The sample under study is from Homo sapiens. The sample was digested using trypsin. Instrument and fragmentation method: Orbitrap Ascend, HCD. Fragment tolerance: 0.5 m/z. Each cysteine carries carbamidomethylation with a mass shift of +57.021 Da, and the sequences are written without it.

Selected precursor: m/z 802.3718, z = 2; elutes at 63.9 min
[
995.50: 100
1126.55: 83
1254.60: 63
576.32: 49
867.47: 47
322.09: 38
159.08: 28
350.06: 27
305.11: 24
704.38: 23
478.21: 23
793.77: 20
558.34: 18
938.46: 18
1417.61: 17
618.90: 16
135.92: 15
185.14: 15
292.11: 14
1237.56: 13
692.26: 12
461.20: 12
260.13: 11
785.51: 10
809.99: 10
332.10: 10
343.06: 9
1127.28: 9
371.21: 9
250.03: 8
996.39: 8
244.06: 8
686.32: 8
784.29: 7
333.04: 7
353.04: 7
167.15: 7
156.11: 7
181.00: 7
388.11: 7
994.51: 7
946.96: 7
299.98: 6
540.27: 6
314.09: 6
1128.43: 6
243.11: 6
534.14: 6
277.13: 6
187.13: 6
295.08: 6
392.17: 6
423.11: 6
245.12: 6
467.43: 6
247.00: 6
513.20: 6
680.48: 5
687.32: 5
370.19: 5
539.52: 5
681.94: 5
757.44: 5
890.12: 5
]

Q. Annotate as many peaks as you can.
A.
  185.14 y1
  576.32 y4
  704.38 y5
  867.47 y6
  938.46 y7
  995.50 y8
  1126.55 y9
  1254.60 y10
  1417.61 y11
  350.06 b2
  478.21 b3
  167.15 y1-H2O
  314.09 y2-H2O
  558.34 y4-H2O
  686.32 y5-H2O
  1237.56 y10-NH3
  461.20 b3-NH3
  322.09 a2
  332.10 b2-H2O or y2
  996.39 y8 iso1

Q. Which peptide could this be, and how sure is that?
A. {"WYQMGAYQPFFR[Label:13C(6)15N(4)]": "99%"}

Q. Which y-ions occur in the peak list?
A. y1, y4, y5, y6, y7, y8, y9, y10 and y11.